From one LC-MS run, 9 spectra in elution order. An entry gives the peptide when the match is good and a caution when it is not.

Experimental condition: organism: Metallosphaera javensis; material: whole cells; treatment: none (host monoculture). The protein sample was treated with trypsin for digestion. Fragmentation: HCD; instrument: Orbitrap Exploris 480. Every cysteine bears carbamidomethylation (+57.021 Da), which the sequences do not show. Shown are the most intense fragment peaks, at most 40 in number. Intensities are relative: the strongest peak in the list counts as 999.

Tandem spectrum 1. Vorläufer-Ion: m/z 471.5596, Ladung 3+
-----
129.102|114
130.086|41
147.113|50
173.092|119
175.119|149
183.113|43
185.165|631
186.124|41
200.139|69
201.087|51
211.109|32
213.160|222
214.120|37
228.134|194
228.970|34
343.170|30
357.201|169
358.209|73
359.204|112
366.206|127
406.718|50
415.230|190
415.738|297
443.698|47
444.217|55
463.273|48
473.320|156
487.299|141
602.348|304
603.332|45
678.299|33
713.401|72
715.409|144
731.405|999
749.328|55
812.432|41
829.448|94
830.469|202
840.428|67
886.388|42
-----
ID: AENVIHASDAEEK [probable, 90%]
Modifications: none
Intensity explained: 10%
Neutral mass: 1411.657 Da
Order not fixed by the main ion series: A1-E2, N3-I5, S8-E12
Ion assignments: a2+ at 173.092, y1-H2O+ at 129.102, y7+ at 749.328, b2+ at 201.087, y1+ at 147.113, y8++ at 443.698, y8+ at 886.388, y1-NH3+ at 130.086, y6+ at 678.299

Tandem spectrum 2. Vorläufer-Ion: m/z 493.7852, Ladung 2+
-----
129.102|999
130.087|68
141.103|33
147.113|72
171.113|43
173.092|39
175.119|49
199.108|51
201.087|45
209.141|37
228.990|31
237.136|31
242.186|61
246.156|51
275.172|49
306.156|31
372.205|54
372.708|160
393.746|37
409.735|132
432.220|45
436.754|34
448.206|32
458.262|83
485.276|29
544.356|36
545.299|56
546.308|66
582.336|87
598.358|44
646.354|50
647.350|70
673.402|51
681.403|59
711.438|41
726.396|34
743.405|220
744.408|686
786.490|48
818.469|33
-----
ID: AELELQKR [probable, 90%]
Modifications: none
Intensity explained: 11%
Neutral mass: 985.556 Da
Order not fixed by the main ion series: L5-K7
Ion assignments: y7++ at 458.262, y5+ at 673.402, y1+ at 175.119, y6+ at 786.490, b2+ at 201.087, a2+ at 173.092, y6++ at 393.746, y4+ at 544.356, precursor-NH3++ at 485.276

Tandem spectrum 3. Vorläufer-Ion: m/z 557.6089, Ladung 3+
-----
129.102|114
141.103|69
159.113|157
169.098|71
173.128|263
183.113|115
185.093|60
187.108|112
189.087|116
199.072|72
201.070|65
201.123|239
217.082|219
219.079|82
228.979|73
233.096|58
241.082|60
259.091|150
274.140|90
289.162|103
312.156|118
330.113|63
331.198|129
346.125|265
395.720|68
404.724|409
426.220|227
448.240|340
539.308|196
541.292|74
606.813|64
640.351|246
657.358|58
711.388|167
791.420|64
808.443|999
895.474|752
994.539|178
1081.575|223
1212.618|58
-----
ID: LSEEMSVSPATLHNR [confident, 99%]
Modifications: none
Intensity explained: 93%
Neutral mass: 1669.805 Da
Order not fixed by the main ion series: L1-S2, N14-R15
Ion assignments: y7+ at 808.443, y8+ at 895.474, y7++ at 404.724, y8++ at 448.240, internal-SEE at 346.125, a2+ at 173.128, y5+ at 640.351, b2+ at 201.123, y3+ at 426.220, y10+ at 1081.575, internal-SE at 217.082, y4+ at 539.308, y9+ at 994.539, y6+ at 711.388, internal-SV-CO at 159.113, internal-EE at 259.091, b3-H2O+ at 312.156, internal-SE-CO at 189.087, b2-H2O+ at 183.113, internal-SV at 187.108, y2+ at 289.162, internal-SVS at 274.140, internal-MS at 219.079, y10++ at 541.292, internal-SE-H2O at 199.072, internal-PA at 169.098, internal-PA-CO at 141.103, y7-H2O++ at 395.720, internal-MS-H2O at 201.070, y11++ at 606.813, y7-NH3+ at 791.420, internal-EE-H2O at 241.082, internal-SP at 185.093, y11+ at 1212.618

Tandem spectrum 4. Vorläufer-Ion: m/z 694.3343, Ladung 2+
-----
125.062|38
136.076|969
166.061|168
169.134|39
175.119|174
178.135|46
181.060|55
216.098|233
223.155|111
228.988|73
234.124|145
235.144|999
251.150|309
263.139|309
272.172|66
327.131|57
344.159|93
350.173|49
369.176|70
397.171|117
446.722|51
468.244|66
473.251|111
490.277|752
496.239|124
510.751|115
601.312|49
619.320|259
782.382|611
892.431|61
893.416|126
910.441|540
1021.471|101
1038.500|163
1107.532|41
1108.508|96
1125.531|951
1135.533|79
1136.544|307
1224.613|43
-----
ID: YVSQQYEPAFR [confident, 99%]
Modifications: none
Intensity explained: 78%
Neutral mass: 1386.654 Da
Order not fixed by the main ion series: Y1-V2, P8-F10
Ion assignments: a2+ at 235.144, Y immonium at 136.076, y9+ at 1125.531, y4+ at 490.277, y6+ at 782.382, y7+ at 910.441, b2+ at 263.139, y5+ at 619.320, internal-SQ at 216.098, y1+ at 175.119, y8+ at 1038.500, y7-NH3+ at 893.416, y8-H2O++ at 510.751, y4-NH3+ at 473.251, y8-NH3+ at 1021.471, y9-NH3+ at 1108.508, internal-SQQ at 344.159, y7-H2O+ at 892.431, y7-H2O++ at 446.722, y5-H2O+ at 601.312, b3+ at 350.173, y9-H2O+ at 1107.532

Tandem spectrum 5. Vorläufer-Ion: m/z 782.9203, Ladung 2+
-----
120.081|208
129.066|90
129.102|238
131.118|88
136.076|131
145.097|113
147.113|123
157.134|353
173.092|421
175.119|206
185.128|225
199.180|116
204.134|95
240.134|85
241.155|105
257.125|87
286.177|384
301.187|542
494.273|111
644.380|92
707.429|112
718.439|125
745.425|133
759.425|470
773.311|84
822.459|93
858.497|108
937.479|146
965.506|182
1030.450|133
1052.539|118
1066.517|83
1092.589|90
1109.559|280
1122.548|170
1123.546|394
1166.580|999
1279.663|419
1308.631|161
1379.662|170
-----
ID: TAIIGGSGYTGGELLR [confident, 99%]
Modifications: none
Intensity explained: 48%
Neutral mass: 1563.826 Da
Order not fixed by the main ion series: T1-A2, G8-Y9, T10-L15
Ion assignments: y12+ at 1166.580, b2+ at 173.092, y13+ at 1279.663, b3+ at 286.177, internal-AI-CO at 157.134, y11+ at 1109.559, internal-AI at 185.128, y1+ at 175.119, y9+ at 965.506, y7+ at 745.425, Y immonium at 136.076, y10+ at 1052.539, a2+ at 145.097
Probable co-eluting peptide: KEPGEMTQEVGASFVPSSVIEK (3+), giving y1+ at 147.113, y7+ at 759.425, y8+ at 858.497, b9+ at 1030.450, y10+ at 1092.589

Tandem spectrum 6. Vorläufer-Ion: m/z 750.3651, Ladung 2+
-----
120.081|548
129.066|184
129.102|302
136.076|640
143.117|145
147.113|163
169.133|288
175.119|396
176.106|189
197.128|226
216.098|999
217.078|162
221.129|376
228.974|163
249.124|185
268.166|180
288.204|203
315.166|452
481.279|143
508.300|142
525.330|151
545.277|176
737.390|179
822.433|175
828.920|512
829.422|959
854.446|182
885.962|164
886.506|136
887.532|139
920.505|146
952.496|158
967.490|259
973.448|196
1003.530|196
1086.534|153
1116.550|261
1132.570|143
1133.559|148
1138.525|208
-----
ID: FTIDYELENEVK [probable, 90%]
Modifications: none
Intensity explained: 23%
Neutral mass: 1498.716 Da
Order not fixed by the main ion series: F1-T2, D4-V11
Ion assignments: Y immonium at 136.076, F immonium at 120.081, a2+ at 221.129, y1-H2O+ at 129.102, y9+ at 1138.525, b2+ at 249.124, y1+ at 147.113

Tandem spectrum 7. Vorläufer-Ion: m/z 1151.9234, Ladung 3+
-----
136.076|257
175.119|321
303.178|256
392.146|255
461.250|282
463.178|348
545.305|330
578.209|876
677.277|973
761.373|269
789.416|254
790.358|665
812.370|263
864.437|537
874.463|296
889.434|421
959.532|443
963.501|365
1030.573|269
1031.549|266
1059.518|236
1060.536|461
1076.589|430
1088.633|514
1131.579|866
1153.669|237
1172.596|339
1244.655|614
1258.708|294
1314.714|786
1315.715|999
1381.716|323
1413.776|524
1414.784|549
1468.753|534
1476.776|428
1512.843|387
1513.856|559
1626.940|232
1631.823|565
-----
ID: AGAIETTFKEETETDLIGEQTILVGGVMELMK [possible, 60%]
Neutral mass: 3452.748 Da
Ion assignments: y8+ at 864.437, y10+ at 1076.589, y9+ at 963.501, b15++ at 812.370

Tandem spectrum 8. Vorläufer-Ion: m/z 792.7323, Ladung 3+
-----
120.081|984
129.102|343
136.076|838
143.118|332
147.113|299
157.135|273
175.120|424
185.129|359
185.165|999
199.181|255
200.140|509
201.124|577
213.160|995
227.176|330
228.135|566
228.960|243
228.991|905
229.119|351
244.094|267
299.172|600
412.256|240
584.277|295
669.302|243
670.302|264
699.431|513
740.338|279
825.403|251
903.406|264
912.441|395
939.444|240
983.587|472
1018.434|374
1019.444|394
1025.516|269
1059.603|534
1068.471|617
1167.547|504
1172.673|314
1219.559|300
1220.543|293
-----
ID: FHPNVTQDEVIALSMIM(+15.99)TWK [likely, 65%]; FHPNVTQDEVIALSM(+15.99)IMTWK [unlikely, 20%]
Neutral mass: 2375.175 Da
Ion assignments under the best match: F immonium at 120.081, b9+ at 1068.471, b10+ at 1167.547, y7+ at 912.441, y1-H2O+ at 129.102, y1+ at 147.113, b10++ at 584.277, y8+ at 1025.516, y6+ at 825.403, b8+ at 939.444

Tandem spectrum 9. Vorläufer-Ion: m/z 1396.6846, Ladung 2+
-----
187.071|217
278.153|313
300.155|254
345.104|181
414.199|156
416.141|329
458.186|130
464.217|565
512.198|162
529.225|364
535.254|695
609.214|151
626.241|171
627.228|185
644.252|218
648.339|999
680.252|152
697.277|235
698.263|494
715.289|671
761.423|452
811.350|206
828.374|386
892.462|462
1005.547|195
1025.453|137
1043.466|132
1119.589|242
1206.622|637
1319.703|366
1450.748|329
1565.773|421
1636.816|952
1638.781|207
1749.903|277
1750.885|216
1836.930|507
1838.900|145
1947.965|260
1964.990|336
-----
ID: DALNDDAIQSIADMLSNLMIIAGEMK [confident, 99%]
Modifications: none
Intensity explained: 94%
Neutral mass: 2791.355 Da
Order not fixed by the main ion series: D1-A2, G23-E24, M25-K26
Ion assignments: y6+ at 648.339, y15+ at 1636.816, y5+ at 535.254, b7+ at 715.289, y11+ at 1206.622, y4+ at 464.217, y17+ at 1836.930, b7-NH3+ at 698.263, y8+ at 892.462, y7+ at 761.423, y14+ at 1565.773, b8+ at 828.374, y12+ at 1319.703, b5+ at 529.225, y18+ at 1964.990, internal-NDDA at 416.141, y13+ at 1450.748, y2+ at 278.153, y16+ at 1749.903, y18-NH3+ at 1947.965, b3+ at 300.155, y10+ at 1119.589, b7-H2O+ at 697.277, b6+ at 644.252, b2+ at 187.071, b8-NH3+ at 811.350, y9+ at 1005.547, b6-NH3+ at 627.228, internal-NDD at 345.104, b6-H2O+ at 626.241, b5-NH3+ at 512.198, b4+ at 414.199, b10-H2O+ at 1025.453, b10+ at 1043.466, internal-LNDD at 458.186